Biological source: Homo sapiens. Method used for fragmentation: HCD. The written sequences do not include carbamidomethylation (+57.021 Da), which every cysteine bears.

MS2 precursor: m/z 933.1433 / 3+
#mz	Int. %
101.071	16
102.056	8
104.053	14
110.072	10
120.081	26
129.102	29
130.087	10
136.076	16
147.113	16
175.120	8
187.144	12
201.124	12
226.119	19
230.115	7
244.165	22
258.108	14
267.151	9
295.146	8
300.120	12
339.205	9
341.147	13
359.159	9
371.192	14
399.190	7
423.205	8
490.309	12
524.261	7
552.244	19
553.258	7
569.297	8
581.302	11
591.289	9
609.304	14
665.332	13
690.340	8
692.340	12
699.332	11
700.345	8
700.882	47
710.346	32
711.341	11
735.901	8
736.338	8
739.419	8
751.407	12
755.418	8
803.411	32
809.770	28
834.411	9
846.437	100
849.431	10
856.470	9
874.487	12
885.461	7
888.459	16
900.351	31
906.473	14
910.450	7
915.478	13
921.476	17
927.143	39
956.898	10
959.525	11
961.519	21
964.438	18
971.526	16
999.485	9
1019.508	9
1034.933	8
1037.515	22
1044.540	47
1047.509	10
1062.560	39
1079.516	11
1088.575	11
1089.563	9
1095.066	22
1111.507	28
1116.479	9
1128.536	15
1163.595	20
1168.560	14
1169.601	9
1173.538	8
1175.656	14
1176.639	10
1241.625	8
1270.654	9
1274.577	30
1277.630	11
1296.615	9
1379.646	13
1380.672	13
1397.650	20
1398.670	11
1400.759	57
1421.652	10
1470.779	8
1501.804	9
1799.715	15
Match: EQTLHTPVMMQTPQLTSTIMREPK, probability 0.99
Elemental formula: C119H201N33O38S3; Cleavages seen: 16 of 23; Protein match: Cohesin subunit SA-2 (STAG2, Q8N3U4); Protein positions: 1107-1130; Taxon: Homo sapiens; Observed mass: 2796.408 Da; Stretches of unproven order: E1-Q2, P7-V8, P13-Q14, T18-E22
Matched peaks:
m/z 101.07: imm(Q)
m/z 102.06: a1
m/z 104.05: imm(M)
m/z 110.07: imm(H)
m/z 129.10: y1-H2O
m/z 130.09: y1-NH3
m/z 147.11: y1
m/z 226.12: int. PQ
m/z 230.12: a2
m/z 244.17: y2
m/z 258.11: b2
m/z 339.21: int. PQL
m/z 341.15: b3-H2O
m/z 359.16: b3
m/z 581.30: a5
m/z 591.29: b5-H2O
m/z 609.30: b5
m/z 690.34: b12-H2O++
m/z 692.34: b6-H2O
m/z 699.33: b12++
m/z 700.88: y12++
m/z 710.35: b6
m/z 751.41: y13++
m/z 755.42: y6-H2O
m/z 856.47: y7-H2O
m/z 874.49: y7
m/z 888.46: b8-H2O
m/z 906.47: b8
m/z 910.45: b16-NH3++
m/z 927.14: p-H2O+++
m/z 961.52: y8
m/z 1019.51: b9-H2O
m/z 1037.52: b9
m/z 1044.54: y18++
m/z 1062.56: y9
m/z 1095.07: y19++
m/z 1163.60: y20++
m/z 1168.56: b10
m/z 1175.66: y10
m/z 1270.65: y22++
m/z 1277.63: b22++
m/z 1296.62: b11
m/z 1379.65: b12-H2O
m/z 1397.65: b12
m/z 1400.76: y12
m/z 1501.80: y13